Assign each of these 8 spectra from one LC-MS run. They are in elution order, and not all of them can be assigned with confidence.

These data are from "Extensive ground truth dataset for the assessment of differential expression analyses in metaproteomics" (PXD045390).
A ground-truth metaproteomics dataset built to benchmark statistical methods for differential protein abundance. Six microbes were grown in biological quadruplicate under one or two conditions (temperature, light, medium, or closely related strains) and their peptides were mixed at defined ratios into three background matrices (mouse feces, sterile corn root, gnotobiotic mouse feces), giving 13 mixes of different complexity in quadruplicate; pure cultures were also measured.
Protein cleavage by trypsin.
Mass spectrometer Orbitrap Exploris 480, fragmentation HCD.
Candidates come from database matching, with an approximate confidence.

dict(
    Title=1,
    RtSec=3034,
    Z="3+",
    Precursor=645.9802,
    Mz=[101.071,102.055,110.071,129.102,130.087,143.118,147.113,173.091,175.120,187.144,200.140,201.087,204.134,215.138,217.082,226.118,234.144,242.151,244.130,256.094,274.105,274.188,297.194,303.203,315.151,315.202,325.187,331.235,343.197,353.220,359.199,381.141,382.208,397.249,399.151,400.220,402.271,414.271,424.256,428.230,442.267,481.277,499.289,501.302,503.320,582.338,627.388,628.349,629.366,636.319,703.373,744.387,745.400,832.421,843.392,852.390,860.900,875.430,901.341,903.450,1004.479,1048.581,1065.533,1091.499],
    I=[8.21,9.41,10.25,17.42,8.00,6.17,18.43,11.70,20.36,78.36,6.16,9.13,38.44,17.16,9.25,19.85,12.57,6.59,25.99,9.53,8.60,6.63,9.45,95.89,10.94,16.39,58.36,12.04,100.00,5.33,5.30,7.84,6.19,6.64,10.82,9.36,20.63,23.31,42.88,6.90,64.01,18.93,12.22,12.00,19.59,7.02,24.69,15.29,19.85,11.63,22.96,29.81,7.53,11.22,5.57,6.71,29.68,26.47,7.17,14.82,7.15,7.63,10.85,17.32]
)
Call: TISTENSHGGTQGVYLDR picked at isotope +1 [about even]
Fragment assignments:
- 187.144: a2
- 860.900: y16²⁺
- 175.120: y1
- 215.138: b2
- 636.319: y12-H2O²⁺
- 832.421: y7-H2O
- 1065.533: y10
- 110.071: imm(H)
- 102.055: imm(E)
- 101.071: imm(Q)
- 852.390: b8-H2O

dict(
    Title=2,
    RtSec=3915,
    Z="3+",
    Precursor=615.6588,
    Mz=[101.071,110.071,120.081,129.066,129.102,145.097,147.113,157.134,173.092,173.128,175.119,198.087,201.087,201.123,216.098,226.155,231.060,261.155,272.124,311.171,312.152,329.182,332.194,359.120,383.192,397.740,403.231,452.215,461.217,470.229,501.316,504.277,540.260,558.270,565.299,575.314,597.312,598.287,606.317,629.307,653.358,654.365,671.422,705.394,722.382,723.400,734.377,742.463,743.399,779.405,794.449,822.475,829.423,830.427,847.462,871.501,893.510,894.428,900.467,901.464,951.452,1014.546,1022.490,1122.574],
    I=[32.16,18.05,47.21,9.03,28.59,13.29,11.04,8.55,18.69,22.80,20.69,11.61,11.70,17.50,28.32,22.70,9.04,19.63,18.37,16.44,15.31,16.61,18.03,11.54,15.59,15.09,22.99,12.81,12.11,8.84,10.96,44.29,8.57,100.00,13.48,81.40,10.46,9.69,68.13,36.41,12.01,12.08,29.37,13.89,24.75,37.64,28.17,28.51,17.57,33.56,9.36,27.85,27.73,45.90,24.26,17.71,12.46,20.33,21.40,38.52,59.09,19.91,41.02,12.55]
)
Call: LPKPGETVAGN(deam)GFATAAGGK picked at isotope +1 [highly likely]
Molecular formula: C81H130N22O27
Fragment assignments:
- 575.314: y7
- 951.452: y11
- 120.081: imm(F)
- 504.277: y6
- 1022.490: y12
- 723.400: b7
- 779.405: y9
- 129.102: y1-H2O
- 822.475: b8
- 722.382: y8
- 403.231: y5
- 894.428: y10
- 261.155: y3
- 332.194: y4
- 329.182: internal TVAG
- 705.394: b7-H2O
- 1122.574: b12
- 893.510: b9
- 147.113: y1

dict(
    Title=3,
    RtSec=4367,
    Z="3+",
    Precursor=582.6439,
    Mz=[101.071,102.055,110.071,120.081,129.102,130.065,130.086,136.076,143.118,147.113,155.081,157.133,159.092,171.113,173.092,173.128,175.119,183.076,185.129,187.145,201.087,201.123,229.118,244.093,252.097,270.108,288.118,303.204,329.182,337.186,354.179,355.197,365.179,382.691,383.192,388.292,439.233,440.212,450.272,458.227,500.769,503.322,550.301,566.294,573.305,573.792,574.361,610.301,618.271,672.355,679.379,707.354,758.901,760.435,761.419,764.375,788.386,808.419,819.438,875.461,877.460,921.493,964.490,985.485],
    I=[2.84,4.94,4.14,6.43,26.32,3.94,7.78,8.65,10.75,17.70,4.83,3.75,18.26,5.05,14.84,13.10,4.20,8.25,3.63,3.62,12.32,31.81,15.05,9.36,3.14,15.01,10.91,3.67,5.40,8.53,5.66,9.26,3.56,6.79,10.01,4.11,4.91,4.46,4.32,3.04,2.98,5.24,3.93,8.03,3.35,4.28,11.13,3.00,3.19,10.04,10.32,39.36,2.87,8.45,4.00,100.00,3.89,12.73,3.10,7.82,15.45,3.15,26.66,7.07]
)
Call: DLVKESPTDWADLKK picked at isotope +1 [almost certain]
Molecular formula: C78H125N19O26
Fragment assignments:
- 201.123: a2
- 129.102: y1-H2O
- 159.092: imm(W)
- 147.113: y1
- 229.118: b2
- 574.361: y5
- 672.355: b6
- 760.435: y6
- 875.461: y7
- 130.086: y1-NH3
- 985.485: b9
- 503.322: y4
- 102.055: imm(E)
- 388.292: y3
- 758.901: y13²⁺

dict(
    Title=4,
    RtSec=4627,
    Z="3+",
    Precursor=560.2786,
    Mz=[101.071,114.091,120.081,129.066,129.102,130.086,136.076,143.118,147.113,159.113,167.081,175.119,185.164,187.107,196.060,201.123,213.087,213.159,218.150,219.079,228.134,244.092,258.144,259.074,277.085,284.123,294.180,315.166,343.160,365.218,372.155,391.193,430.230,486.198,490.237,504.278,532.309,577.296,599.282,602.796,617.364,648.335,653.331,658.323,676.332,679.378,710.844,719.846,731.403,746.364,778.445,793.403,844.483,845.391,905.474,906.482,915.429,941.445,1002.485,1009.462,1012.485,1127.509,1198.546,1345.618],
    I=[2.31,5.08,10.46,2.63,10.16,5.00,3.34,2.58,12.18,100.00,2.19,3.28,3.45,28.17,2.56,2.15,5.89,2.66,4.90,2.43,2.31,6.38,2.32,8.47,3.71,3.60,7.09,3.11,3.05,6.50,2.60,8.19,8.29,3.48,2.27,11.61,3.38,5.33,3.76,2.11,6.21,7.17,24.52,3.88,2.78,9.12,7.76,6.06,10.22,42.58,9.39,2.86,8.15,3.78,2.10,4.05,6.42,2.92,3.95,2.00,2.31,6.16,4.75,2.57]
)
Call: SVADFRPAADAPDAFK picked at isotope +1 [almost certain]
Molecular formula: C75H112N20O24
Fragment assignments:
- 159.113: a2
- 746.364: y14²⁺
- 187.107: b2
- 653.331: y12²⁺
- 147.113: y1
- 120.081: imm(F)
- 129.102: y1-H2O
- 710.844: y13²⁺
- 648.335: y6
- 294.180: y2
- 365.218: y3
- 213.087: internal PD
- 577.296: y5
- 130.086: y1-NH3
- 1002.485: y10
- 658.323: b6-H2O
- 284.123: internal DAP
- 258.144: b3
- 1012.485: b10-H2O
- 490.237: internal ADFR

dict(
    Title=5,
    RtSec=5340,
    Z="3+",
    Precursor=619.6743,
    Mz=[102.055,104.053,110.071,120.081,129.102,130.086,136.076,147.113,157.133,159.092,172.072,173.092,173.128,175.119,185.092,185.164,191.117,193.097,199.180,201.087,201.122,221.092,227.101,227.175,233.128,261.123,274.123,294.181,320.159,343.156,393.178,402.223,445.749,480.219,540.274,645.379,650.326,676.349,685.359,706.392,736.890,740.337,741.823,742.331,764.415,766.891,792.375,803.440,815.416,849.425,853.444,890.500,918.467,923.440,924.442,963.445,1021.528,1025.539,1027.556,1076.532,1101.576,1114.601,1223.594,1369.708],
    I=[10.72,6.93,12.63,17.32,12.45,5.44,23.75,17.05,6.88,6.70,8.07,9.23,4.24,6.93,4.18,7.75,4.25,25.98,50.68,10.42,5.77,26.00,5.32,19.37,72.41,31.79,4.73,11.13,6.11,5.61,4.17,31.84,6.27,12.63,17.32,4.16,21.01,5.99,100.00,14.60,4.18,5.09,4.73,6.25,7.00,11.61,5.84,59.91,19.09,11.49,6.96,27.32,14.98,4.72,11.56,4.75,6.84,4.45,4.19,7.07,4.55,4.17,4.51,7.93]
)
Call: LLPYPSASHPSGEILFK picked at isotope +1 [almost certain]
Molecular formula: C88H134N20O24
Fragment assignments:
- 685.359: y13²⁺
- 199.180: a2
- 890.500: y8
- 136.076: imm(Y)
- 227.175: b2
- 815.416: y15²⁺
- 120.081: imm(F)
- 147.113: y1
- 110.071: imm(H)
- 480.219: internal PSASH
- 129.102: y1-H2O
- 766.891: y14²⁺
- 294.181: y2
- 102.055: imm(E)
- 1369.708: y13
- 445.749: y8²⁺
- 676.349: y13-H2O²⁺
- 130.086: y1-NH3
- 1027.556: y9

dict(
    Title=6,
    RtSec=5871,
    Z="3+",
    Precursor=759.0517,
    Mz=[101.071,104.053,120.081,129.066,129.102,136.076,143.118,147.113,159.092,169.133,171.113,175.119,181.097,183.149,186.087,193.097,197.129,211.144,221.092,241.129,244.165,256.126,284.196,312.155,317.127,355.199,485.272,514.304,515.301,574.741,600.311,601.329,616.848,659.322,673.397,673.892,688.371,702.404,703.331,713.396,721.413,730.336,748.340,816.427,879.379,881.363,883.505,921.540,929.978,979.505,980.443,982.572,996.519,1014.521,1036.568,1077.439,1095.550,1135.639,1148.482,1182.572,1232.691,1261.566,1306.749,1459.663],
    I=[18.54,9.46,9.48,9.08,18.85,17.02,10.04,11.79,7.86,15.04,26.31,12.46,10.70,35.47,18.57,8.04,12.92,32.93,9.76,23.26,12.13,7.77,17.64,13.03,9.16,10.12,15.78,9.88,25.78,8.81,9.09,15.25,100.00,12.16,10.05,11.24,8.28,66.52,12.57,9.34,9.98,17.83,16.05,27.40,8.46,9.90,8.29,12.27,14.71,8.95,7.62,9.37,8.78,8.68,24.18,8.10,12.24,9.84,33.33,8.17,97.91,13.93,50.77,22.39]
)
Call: GAGMVNGILGHAYQEYKPNAAL picked at isotope +1 [about even]
Fragment assignments:
- 186.087: b3
- 101.071: a2
- 136.076: imm(Y)
- 485.272: y5
- 929.978: y17²⁺
- 104.053: imm(M)
- 317.127: b4
- 129.066: b2
- 979.505: y18²⁺

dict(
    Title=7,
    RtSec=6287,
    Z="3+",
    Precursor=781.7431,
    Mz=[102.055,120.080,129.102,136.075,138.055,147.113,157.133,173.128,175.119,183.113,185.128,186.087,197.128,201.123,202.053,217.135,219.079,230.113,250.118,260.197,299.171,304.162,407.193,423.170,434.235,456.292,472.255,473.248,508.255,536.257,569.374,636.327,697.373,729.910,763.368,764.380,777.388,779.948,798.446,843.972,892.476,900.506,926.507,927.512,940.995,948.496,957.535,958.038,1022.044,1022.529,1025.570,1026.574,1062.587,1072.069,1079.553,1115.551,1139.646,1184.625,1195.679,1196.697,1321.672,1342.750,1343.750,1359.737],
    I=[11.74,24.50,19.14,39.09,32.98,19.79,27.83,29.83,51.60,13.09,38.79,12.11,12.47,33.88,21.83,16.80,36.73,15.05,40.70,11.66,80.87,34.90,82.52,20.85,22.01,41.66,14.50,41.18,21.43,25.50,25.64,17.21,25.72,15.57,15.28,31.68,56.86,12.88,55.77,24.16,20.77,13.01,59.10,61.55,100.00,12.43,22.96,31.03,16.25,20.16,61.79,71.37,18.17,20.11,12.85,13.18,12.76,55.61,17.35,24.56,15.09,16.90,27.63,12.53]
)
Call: IANYPFTTLHPNLGVATIDER picked at isotope +1 [highly likely]
Molecular formula: C106H164N28O32
Fragment assignments:
- 940.995: y17²⁺
- 299.171: b3
- 1184.625: y11
- 175.119: y1
- 136.075: imm(Y)
- 185.128: b2
- 304.162: y2
- 157.133: a2
- 120.080: imm(F)
- 892.476: y16²⁺
- 1022.529: y18²⁺
- 1079.553: y19²⁺
- 102.055: imm(E)

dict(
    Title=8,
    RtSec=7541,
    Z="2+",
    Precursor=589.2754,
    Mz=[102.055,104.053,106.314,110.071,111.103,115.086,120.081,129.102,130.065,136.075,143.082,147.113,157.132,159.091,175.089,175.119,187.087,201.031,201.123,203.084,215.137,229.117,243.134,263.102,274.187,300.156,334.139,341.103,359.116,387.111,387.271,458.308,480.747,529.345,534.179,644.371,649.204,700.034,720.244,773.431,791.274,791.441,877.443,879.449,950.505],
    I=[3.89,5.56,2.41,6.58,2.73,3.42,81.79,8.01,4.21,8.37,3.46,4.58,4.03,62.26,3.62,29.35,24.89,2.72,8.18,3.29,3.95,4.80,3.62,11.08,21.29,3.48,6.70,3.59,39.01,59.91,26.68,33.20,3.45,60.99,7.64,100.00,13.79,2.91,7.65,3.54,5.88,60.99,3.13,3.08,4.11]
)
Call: C(pyrocam)GWFDAALVR [more likely than not]
Fragment assignments:
- 644.371: y6
- 120.081: imm(F)
- 159.091: imm(W)
- 529.345: y5
- 791.441: y7
- 387.111: b3
- 359.116: a3
- 458.308: y4
- 175.119: y1
- 387.271: y3
- 274.187: y2
- 649.204: b5
- 263.102: internal FD
- 720.244: b6
- 534.179: b4
- 334.139: internal FDA
- 791.274: b7
- 773.431: y7-H2O
- 143.082: internal AA
- 480.747: y8-NH3²⁺
- 115.086: internal AA-CO
- 201.031: b2